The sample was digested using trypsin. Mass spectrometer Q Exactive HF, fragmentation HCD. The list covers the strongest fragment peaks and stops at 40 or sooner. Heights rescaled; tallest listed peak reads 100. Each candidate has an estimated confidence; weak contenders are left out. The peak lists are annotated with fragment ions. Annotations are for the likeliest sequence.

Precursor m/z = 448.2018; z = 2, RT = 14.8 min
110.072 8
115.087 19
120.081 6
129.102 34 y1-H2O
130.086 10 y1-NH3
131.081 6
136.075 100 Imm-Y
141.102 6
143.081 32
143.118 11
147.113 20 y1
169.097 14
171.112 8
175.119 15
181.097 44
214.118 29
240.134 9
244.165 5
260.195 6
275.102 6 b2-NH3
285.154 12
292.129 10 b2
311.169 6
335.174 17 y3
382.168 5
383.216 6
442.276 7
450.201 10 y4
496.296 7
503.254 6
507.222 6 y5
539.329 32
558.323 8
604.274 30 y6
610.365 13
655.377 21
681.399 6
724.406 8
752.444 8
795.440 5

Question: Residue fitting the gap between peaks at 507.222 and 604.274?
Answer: Gap: 97.052 | Match: proline (P) | Residue mass: 97.053

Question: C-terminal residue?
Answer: Lysine [K].

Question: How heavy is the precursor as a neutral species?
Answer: Taking the proton mass 1.00728 off the m/z and then multiplying by 2 gives 894.389 Da.

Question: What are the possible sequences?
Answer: YQPGN(+0.98)GMK
Confidence: high

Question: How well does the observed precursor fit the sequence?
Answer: The calculated value is m/z 448.2026, and the resulting error is -1.7 ppm.

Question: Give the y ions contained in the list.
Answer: y1, y3, y4, y5 and y6.